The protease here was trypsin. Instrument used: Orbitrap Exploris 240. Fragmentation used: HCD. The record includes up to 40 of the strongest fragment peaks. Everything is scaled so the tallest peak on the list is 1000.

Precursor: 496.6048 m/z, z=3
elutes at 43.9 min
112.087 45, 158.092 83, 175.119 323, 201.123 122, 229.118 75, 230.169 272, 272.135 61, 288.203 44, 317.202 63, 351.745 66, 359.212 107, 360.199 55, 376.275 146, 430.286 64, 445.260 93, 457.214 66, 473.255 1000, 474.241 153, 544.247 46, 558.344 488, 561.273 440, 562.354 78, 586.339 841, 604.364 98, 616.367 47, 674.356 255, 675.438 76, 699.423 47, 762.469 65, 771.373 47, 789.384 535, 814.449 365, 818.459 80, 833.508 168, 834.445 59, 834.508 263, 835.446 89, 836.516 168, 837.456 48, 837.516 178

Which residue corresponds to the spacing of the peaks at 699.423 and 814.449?
They sit 115.026 apart, and that matches aspartate (D) (residue mass 115.027).

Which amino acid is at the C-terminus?
Arginine, i.e. R.

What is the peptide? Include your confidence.
1. (+229.16)-ENIIDLSNANR: confident, 99%

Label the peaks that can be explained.
112.087 is immonium R-17; 158.092 is y1-17; 175.119 is y1; 201.123 is int. LS; 229.118 is int. ID; 230.169 is intact tag; 272.135 is y2-17; 359.212 is b1; 360.199 is y3; 445.260 is a2; 457.214 is y4-17; 473.255 is b2; 474.241 is y4; 544.247 is y5-17; 558.344 is a3; 561.273 is y5; 586.339 is b3; 674.356 is y6; 699.423 is b4; 771.373 is y7-18; 789.384 is y7; 814.449 is b5